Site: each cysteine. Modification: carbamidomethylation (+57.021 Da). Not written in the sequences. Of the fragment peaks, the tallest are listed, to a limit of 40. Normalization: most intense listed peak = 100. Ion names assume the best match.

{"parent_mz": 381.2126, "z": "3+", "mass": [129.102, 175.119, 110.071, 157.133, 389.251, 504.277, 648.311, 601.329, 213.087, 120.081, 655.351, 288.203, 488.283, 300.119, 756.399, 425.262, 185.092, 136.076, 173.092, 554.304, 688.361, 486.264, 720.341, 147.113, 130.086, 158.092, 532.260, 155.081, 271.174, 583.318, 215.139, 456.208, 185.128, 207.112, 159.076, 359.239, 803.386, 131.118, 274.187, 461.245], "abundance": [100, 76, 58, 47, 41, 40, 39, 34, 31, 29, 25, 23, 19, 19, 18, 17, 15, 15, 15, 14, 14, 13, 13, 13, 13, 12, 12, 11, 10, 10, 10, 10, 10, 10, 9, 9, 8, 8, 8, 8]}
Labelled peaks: y1+ 175.119, y2+ 288.203, y3+ 389.251, y4+ 504.277, y5+ 601.329, y6+ 688.361, y7+ 803.386, y1-NH3+ 158.092, y2-NH3+ 271.174, y4-H2O+ 486.264, y5-H2O+ 583.318, int(PDS) 300.119
Proposed peptides:
1. IKPDSPDTLR [98%]
Mods: none | Elemental formula: C49H84N14O17 | Precursor mass error: +1.8 ppm | Bonds covered: 7 of 9 | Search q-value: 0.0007 | Precursor neutral mass: 1140.616 Da

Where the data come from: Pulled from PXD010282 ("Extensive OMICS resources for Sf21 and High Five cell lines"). Organisms in this study: Spodoptera frugiperda and Trichoplusia ni. Recorded for this sample: strain: Sf21; material: cells; extract: tryptic peptides, high pH reversed-phase prefractionated; method: MaxQuant Andromeda peak list, HCD FTMS. Proteolytic enzyme: trypsin. The software merged each recognised isotope cluster into one peak at charge 1.